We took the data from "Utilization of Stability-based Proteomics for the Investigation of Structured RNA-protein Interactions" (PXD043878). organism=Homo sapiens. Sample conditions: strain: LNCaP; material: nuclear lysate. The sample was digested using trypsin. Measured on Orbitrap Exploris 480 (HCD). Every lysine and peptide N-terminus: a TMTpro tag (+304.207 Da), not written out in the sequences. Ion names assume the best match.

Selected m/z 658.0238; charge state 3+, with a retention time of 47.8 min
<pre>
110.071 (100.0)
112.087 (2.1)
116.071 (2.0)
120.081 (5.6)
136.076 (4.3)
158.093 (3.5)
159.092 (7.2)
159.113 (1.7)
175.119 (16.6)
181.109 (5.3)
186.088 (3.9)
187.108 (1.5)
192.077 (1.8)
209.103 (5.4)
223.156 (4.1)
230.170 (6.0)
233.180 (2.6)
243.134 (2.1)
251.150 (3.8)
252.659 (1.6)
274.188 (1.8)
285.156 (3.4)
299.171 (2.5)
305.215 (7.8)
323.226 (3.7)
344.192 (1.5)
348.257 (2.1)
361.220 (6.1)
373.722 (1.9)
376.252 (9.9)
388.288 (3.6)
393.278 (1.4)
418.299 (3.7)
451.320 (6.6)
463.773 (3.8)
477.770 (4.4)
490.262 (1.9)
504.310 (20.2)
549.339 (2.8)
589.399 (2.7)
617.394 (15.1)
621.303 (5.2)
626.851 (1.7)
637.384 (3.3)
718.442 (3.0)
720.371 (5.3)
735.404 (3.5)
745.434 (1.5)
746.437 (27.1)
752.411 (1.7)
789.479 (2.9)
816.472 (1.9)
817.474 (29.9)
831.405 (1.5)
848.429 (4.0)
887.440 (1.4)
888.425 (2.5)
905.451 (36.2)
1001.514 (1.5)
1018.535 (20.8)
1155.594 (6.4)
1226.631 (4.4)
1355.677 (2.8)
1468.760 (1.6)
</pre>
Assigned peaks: 175.119 y(1) +R, 274.188 y(2) +V, 361.220 y(3) +S, 490.262 y(4) +E, 621.303 y(5) +M, 720.371 y(6) +V, 848.429 y(7) +Q, 905.451 y(8) +G, 1018.535 y(9) +L, 1155.594 y(10) +H, 1226.631 y(11) +A, 1355.677 y(12) +E, 1468.760 y(13) +L, 376.252 b(1) +A, 504.310 b(2) +Q, 617.394 b(3) +L, 746.437 b(4) +E, 817.474 b(5) +A, 477.770 b(6)++ +H, 626.851 b(9)++ +LGQ, 158.093 y(1)-NH3, 344.192 y(3)-NH3, 831.405 y(7)-NH3, 887.440 y(8)-H2O, 888.425 y(8)-NH3, 1001.514 y(9)-NH3, 348.257 a(1), 589.399 a(3), 718.442 a(4), 789.479 a(5), 159.113 internal SV-CO, 181.109 internal AH-CO, 186.088 internal GQ, 187.108 internal SV, 209.103 internal AH, 223.156 internal HL-CO, 243.134 internal LE, 251.150 internal HL, 285.156 internal GQV, 299.171 internal LGQ, 110.071 Imm-H, 112.087 Imm-R-NH3, 305.215 whole tag
Interpretation: AQLEAHLGQVMESVR (99%)
Modified residues: only the fixed ones
Chemical formula: C78[13C]7H143N23[15N]2O26S
Mass error: -1.9 ppm
Matched intensity: 85%
Bond coverage: 14 of 14
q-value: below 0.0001
Source protein: Golgin subfamily A member 2 (GOLGA2, Q08379)
Position in protein: 373-387
Precursor neutral mass: 1971.050 Da
Residues the ladder does not order: none